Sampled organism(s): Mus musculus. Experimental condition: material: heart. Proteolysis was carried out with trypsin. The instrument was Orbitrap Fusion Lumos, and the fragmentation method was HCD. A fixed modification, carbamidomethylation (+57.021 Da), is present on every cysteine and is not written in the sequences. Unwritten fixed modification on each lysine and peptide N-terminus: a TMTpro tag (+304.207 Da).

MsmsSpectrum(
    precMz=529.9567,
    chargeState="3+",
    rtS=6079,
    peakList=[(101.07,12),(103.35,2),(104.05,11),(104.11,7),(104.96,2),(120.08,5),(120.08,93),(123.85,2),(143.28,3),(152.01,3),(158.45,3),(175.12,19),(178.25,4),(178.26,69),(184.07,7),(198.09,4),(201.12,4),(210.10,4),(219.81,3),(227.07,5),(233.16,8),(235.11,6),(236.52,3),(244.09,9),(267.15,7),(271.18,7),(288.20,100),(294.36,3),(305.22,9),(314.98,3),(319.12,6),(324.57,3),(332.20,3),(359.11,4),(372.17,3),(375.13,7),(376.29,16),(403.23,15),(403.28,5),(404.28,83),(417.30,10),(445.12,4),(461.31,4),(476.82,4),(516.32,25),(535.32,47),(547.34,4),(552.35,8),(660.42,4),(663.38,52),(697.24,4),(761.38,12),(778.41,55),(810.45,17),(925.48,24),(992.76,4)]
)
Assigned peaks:
y1 175.12
y2 288.20
y3 403.23
y4 516.32
y5++ 332.20
y6 810.45
b1 404.28
b2 535.32
b3 663.38
b4 778.41
b5 925.48
y2-NH3 271.18
b4-NH3 761.38
a1 376.29
internal QD 244.09
internal MQD 375.13
Q immonium 101.07
M immonium 104.05
F immonium 120.08
whole tag 305.22
Best hit: VMQDFFIDLR 0.99
Monoisotopic mass: 1586.8451 Da; Intensity explained: 73%; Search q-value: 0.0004; Order not fixed by the main ion series: none